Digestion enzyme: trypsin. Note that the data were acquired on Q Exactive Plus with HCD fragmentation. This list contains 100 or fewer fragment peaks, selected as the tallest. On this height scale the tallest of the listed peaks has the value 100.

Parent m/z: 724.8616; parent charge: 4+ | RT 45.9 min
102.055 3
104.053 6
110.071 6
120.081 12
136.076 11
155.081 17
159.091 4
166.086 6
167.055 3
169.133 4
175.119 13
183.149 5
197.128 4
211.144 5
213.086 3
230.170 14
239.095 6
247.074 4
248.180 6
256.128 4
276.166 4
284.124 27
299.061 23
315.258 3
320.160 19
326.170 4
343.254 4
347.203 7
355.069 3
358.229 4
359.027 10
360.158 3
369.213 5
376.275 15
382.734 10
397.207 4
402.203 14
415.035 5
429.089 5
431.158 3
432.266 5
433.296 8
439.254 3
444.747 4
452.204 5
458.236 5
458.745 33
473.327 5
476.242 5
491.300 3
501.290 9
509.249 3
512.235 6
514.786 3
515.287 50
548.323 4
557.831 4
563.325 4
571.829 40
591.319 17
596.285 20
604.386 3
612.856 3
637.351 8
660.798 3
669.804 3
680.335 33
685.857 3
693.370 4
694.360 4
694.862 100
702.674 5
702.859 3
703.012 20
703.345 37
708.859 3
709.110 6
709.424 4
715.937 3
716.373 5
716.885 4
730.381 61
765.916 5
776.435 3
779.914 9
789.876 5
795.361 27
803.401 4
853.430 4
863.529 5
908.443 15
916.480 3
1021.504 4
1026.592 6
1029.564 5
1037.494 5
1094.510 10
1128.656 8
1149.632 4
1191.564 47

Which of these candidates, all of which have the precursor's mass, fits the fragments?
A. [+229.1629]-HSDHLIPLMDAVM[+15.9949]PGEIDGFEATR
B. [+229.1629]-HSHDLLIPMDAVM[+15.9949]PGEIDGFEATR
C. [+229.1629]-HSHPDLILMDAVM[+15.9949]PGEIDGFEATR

C fits best. The number of matched b and y ions is 20 for A, 19 for B and 25 for C.

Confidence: 0.99
Assigned peaks:
| m/z | ion |
|---|---|
| 175.119 | y1 +R |
| 276.166 | y2 +T |
| 347.203 | y3 +A |
| 476.242 | y4 +E |
| 680.335 | y6 +GF |
| 795.361 | y7 +D |
| 908.443 | y8 +I |
| 1037.494 | y9 +E |
| 1094.510 | y10 +G |
| 1191.564 | y11 +P |
| 596.285 | y11++ |
| 669.804 | y12++ +M[+15.9949] |
| 591.319 | b3 +[+229.1629]-HSH |
| 803.401 | b5 +PD |
| 402.203 | b5++ |
| 916.480 | b6 +L |
| 458.745 | b6++ |
| 1029.564 | b7 +I |
| 515.287 | b7++ |
| 571.829 | b8++ +L |
| 637.351 | b9++ +M |
| 694.862 | b10++ +D |
| 730.381 | b11++ +A |
| 779.914 | b12++ +V |
| 853.430 | b13++ +M[+15.9949] |
| 458.236 | y4-H2O |
| 660.798 | y12-H2O++ |
| 685.857 | b10-H2O++ |
| 563.325 | a3 |
| 708.859 | prec-CH4SO++++ |
| 155.081 | internal-PG |
| 213.086 | internal-PD |
| 247.074 | internal-MD |
| 284.124 | internal-PGE |
| 326.170 | internal-PDL |
| 360.158 | internal-LMD |
| 397.207 | internal-PGEI |
| 431.158 | internal-M[+15.9949]PGE |
| 439.254 | internal-PDLI |
| 512.235 | internal-PGEID |
| 102.055 | E immonium |
| 104.053 | M immonium |
| 110.071 | H immonium |
| 120.081 | F immonium |
| 230.170 | tag ion |
| 709.110 | prec-CH4SO++++ iso1 |